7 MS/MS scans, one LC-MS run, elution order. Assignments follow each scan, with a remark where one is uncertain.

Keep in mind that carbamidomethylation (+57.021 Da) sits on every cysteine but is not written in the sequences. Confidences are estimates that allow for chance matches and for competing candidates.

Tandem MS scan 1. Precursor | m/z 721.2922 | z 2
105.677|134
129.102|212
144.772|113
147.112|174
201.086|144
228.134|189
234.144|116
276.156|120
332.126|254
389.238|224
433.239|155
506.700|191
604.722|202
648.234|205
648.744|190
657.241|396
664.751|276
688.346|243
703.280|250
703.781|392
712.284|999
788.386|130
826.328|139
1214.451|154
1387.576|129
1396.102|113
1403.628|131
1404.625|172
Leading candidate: INSDGEPEEGAASK with a calcium ion in place of two protons (+37.947 Da) (unlocalised)
Confidence: 90%
Lower-ranked matches: none
Ions assigned: 147.112 (y1), 234.144 (y2), 433.239 (y5), 826.328 (y8), 506.700 (y10^2), 1214.451 (y12), 664.751 (y13^2), 228.134 (b2), 129.102 (y1-18), 712.284 (precursor-18^2)

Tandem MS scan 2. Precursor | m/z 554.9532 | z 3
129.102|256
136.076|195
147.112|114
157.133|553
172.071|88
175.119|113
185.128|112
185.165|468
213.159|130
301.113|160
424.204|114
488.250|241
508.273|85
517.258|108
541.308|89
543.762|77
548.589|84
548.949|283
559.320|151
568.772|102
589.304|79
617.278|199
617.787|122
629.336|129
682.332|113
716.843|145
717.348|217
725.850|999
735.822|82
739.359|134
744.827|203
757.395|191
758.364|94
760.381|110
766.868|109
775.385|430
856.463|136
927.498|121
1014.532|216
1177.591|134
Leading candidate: AINGEYSAVQYYRK with an M+1 precursor
Confidence: 90%
Lower-ranked matches: none
PTMs: none | Residues the ladder does not order: A1-I2, G4-E5, Y11-R13
Ions assigned: 147.112 (y1), 629.336 (y4), 757.395 (y5), 856.463 (y6), 927.498 (y7), 1014.532 (y8), 1177.591 (y9), 589.304 (y9^2), 682.332 (y11^2), 739.359 (y12^2), 185.128 (b2), 758.364 (b13^2), 129.102 (y1-18), 157.133 (a2), 301.113 (int(NGE)), 136.076 (imm Y)

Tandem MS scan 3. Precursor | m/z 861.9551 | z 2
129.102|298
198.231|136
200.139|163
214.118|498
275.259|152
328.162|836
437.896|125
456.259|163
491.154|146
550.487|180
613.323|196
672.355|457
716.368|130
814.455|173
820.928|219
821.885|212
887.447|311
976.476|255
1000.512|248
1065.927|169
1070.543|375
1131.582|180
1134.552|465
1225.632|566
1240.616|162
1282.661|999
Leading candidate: VNNIGPGAINTPIN(deam)AEK
Confidence: 75%
Lower-ranked matches: none
Ions assigned: 672.355 (y6), 887.447 (y8), 1225.632 (y12), 613.323 (y12^2), 1282.661 (y13), 214.118 (b2), 328.162 (b3), 129.102 (y1-18), 1131.582 (b12-17)

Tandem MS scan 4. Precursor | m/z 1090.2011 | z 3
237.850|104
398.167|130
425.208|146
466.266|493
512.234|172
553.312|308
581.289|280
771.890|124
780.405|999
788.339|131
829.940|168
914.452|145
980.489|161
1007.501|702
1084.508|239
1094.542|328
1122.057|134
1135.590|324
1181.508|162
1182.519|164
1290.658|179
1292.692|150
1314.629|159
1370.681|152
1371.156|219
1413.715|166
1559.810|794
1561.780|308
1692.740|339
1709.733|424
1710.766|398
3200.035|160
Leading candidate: QADTIYFTSHMDTVVPGNGVKPTVEN(deam)GYVK
Confidence: 60%
Lower-ranked matches: none
Ions assigned: 466.266 (y4), 581.289 (y5), 1007.501 (y9), 1135.590 (y10), 1559.810 (y15), 780.405 (y15^2), 829.940 (y16^2), 1370.681 (y25^2), 771.890 (y15-17^2), 1561.780 (y29-18^2), 398.167 (b4-18), 512.234 (b5-17), 1692.740 (b15-17), 1084.508 (precursor-17^3), 553.312 (int(PGNGVK))

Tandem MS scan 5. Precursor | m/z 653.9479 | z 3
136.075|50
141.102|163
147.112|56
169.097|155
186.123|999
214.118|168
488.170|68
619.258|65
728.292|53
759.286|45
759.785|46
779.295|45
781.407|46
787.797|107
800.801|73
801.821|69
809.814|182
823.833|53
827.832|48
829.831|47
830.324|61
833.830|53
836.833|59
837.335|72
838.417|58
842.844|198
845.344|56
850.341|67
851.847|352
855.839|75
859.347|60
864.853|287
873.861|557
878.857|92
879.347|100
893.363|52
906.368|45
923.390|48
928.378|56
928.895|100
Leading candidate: NVGSFSESEFGPTFTSTK with a calcium ion in place of two protons (+37.947 Da); the site is not settled
Confidence: 40%
Lower-ranked matches: none
Ions assigned: 147.112 (y1), 781.407 (y7), 838.417 (y8), 728.292 (y13^2), 801.821 (y14^2), 845.344 (y15^2), 873.861 (y16^2), 923.390 (y17^2), 214.118 (b2), 836.833 (y15-17^2), 864.853 (y16-18^2), 186.123 (a2), 837.335 (y15-17^2 iso1)

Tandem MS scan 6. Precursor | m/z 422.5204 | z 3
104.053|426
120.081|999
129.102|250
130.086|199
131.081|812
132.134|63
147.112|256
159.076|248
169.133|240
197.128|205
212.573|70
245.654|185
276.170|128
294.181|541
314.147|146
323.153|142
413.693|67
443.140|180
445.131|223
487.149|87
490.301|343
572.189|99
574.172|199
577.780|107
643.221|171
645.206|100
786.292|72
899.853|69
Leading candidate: SAFDEAMPVFK with an aluminium ion in place of three protons (+23.958 Da) (unlocalised)
Confidence: 90%
Lower-ranked matches: none
Ions assigned: 147.112 (y1), 294.181 (y2), 197.128 (y3^2), 490.301 (y4), 245.654 (y4^2), 159.076 (b2), 445.131 (b4), 574.172 (b5), 645.206 (b6), 129.102 (y1-18), 130.086 (y1-17), 276.170 (y2-18), 131.081 (a2), 104.053 (imm M), 120.081 (imm F)

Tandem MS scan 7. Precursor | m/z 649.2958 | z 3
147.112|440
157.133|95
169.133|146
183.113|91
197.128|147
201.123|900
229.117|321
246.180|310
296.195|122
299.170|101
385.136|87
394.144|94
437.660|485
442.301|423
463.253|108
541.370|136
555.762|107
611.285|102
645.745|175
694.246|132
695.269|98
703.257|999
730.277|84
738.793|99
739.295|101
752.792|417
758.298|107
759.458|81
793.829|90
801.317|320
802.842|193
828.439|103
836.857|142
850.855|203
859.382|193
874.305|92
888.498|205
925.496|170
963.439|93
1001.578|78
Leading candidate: DLLSEYDFPGDDVPVVK and a calcium ion in place of two protons (+37.947 Da), position not fixed by the fragments
Confidence: 90%
Lower-ranked matches: none
Ions assigned: 147.112 (y1), 246.180 (y2), 442.301 (y4), 541.370 (y5), 828.439 (y8), 925.496 (y9), 463.253 (y9^2), 802.842 (y14^2), 859.382 (y15^2), 229.117 (b2), 874.305 (b7), 793.829 (y14-18^2), 201.123 (a2), 169.133 (int(VP-28)), 197.128 (int(VP)), 296.195 (int(VPV)), 385.136 (int(PGDD))

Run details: Organism(s): Bacillus atrophaeus ATCC 9372. The proteins had been digested by trypsin. The instrument was Q Exactive HF.